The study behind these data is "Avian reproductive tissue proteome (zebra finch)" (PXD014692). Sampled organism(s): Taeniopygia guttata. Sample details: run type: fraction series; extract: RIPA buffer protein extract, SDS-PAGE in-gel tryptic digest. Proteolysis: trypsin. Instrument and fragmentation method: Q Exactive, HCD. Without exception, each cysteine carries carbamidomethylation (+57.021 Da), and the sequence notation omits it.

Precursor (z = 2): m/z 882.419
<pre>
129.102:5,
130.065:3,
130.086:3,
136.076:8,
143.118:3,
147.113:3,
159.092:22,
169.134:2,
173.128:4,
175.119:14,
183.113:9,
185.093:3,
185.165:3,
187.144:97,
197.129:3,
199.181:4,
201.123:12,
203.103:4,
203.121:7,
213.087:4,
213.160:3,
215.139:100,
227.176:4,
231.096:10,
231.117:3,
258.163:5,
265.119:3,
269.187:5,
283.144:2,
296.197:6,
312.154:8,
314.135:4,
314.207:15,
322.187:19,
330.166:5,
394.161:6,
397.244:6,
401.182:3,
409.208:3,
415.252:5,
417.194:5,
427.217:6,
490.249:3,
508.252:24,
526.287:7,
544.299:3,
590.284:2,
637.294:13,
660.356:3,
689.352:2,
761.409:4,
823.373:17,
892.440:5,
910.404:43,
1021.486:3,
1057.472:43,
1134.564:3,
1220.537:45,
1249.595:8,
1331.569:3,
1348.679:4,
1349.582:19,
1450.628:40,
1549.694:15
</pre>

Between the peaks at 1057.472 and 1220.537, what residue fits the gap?
Spacing 163.065 -> tyrosine (Y), residue mass 163.063.

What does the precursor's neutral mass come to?
Mass (neutral) 1762.823 Da, computed as (m/z − 1.00728) × 2.

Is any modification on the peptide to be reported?
No, none to report.

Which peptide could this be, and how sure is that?
TLVTEYFSWEGEFR [99%]

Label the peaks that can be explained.
Imm-Y = 136.076, Imm-W = 159.092, internal-VT-CO = 173.128, y1 = 175.119, internal-VT-H2O = 183.113, internal-LV-CO = 185.165, a2 = 187.144, b2-H2O = 197.129, internal-VT = 201.123, internal-TE-CO = 203.103, internal-TE-H2O = 213.087, internal-LV = 213.160, b2 = 215.139, internal-TE = 231.096, b3-H2O = 296.197, internal-VTE-H2O = 312.154, b3 = 314.207, y2 = 322.187, internal-VTE = 330.166, internal-TEY = 394.161, b4-H2O = 397.244, b4 = 415.252, y4 = 508.252, b5-H2O = 526.287, b5 = 544.299, y5 = 637.294, b6-H2O = 689.352, y6 = 823.373, y7 = 910.404, y8 = 1057.472, y9 = 1220.537, y10-H2O = 1331.569, y10 = 1349.582, y11 = 1450.628, y12 = 1549.694